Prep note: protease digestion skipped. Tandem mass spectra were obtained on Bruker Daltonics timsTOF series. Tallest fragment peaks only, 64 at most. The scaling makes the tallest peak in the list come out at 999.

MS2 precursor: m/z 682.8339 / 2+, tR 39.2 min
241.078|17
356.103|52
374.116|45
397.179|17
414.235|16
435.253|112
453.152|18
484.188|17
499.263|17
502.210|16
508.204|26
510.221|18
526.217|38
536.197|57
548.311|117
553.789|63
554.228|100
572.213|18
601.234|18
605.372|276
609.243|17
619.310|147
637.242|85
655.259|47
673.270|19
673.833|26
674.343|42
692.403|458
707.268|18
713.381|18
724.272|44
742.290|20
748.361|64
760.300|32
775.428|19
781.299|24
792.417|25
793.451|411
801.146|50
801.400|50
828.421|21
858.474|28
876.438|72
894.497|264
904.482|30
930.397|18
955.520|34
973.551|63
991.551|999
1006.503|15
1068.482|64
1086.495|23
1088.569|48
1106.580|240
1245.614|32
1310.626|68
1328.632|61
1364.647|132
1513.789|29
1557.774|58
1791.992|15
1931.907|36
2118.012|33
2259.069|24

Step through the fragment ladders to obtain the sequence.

The neutral mass of the precursor (m/z 682.8339, 2+) is 1363.653 Da.

From a start of water plus a proton (19.018), the y ions read from the C-terminal end:
y ion 605.372: +586.354 = a gap of unknown composition
y ion 692.403: +87.031 = S
y ion 793.451: +101.048 = T
y ion 894.497: +101.046 = T
y ion 991.551: +97.054 = P
y ion 1106.580: +115.029 = D
Mass difference, last y ion to MH+: 258.08 = a gap consistent with E + E

b ions: N-terminus first, starting mass one proton (1.007):
b ion 374.116: +373.109 = a gap of unknown composition
b ion 572.213: +198.097 = a gap consistent with P + T
b ion 673.270: +101.057 = T
b ion 760.300: +87.030 = S
b ion 930.397: +170.097 = a gap consistent with A + V, or G + L/I
b ion 1086.495: +156.098 = R
Whole peptide (MH+, less water) minus the last b ion: 260.15 = a gap consistent with F + L/I

Reading, N- to C-terminus: (258.08 Da)DPTTS(170.097 Da)R(260.15 Da) (unresolved stretches are given as masses).

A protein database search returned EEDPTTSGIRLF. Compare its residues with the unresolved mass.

258.08: EE, 258.085 by calculation
170.097: GI, 170.106 by calculation
260.15: LF, 260.152 by calculation
Peptide mass: 1363.662 Da (calculated).

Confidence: 99%
Fragment matches: 991.551 -> y9; 692.403 -> y6; 793.451 -> y7; 605.372 -> y5; 894.497 -> y8; 1106.580 -> y10; 1364.647 -> precursor; 1068.482 -> b10-H2O; 553.789 -> y10++; 973.551 -> y9-H2O; 356.103 -> b3-H2O; 1088.569 -> y10-H2O; 655.259 -> b6-H2O; 374.116 -> b3; 674.343 -> precursor-H2O++ isotope; 760.300 -> b7; 673.833 -> precursor-H2O++; 1086.495 -> b10; 742.290 -> b7-H2O; 673.270 -> b6; 453.152 -> b4-H2O; 572.213 -> b5; 930.397 -> b9; 241.078 -> b2-H2O